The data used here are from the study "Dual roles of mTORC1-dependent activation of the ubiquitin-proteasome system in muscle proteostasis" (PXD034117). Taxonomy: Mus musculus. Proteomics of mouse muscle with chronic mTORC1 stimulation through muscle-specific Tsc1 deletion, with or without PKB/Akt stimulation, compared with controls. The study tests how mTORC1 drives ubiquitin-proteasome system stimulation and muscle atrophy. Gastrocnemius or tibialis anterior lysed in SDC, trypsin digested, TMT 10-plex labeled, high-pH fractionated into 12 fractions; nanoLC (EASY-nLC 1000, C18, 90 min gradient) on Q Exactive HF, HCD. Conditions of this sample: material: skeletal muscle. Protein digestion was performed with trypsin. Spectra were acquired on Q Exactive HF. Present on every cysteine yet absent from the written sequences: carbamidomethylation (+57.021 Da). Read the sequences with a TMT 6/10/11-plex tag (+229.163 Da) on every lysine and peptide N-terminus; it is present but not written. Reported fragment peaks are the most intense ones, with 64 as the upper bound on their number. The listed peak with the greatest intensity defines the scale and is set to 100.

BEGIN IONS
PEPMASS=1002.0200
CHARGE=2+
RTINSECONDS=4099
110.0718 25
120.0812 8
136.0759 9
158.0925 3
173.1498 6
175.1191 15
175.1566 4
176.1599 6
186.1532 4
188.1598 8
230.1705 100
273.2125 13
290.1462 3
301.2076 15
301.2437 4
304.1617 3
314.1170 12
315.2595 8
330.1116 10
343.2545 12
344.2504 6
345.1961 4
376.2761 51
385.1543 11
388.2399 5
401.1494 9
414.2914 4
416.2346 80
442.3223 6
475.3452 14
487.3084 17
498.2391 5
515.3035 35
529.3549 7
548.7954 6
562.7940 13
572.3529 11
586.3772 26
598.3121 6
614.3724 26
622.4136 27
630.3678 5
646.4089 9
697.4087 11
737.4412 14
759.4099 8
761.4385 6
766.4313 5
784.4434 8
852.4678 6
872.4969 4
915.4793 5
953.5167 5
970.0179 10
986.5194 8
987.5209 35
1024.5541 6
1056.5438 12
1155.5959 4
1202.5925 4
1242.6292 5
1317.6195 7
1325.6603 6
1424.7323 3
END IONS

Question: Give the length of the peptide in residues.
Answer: 14 residues long.

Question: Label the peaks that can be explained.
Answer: cleaved tag = 230.1705; b2 = 416.2346; y1 = 376.2761; b3 = 515.3035; y3 = 622.4136; b4 = 614.3724; a4 = 586.3772; a3 = 487.3084; b1 = 301.2076; y4 = 737.4412; y2 = 475.3452; a1 = 273.2125; b5-64 = 697.4087; precursor-64(2+) = 970.0179; immonium F = 120.0812; b8-64 = 986.5194; b6-64 = 784.4434; b11-64 = 1317.6195; y7 = 1024.5541; y10-64 = 1325.6603; y5 = 852.4678; a2 = 388.2399; y6 = 953.5167; y9 = 1242.6292; b7-64 = 915.4793; y8 = 1155.5959; b10-64 = 1202.5925; y11-64 = 1424.7323

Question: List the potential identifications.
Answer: ADVVM(+15.99)SMATDDFVK
Assignment confidence: 99%
Likely co-fragmented peptide: AISEELDHALNDM(+15.99)TSI, charge 2, m/z 1002.50; its peaks: b2 = 414.2914; b4 = 630.3678; b5 = 759.4099; b6 = 872.4969; b7 = 987.5209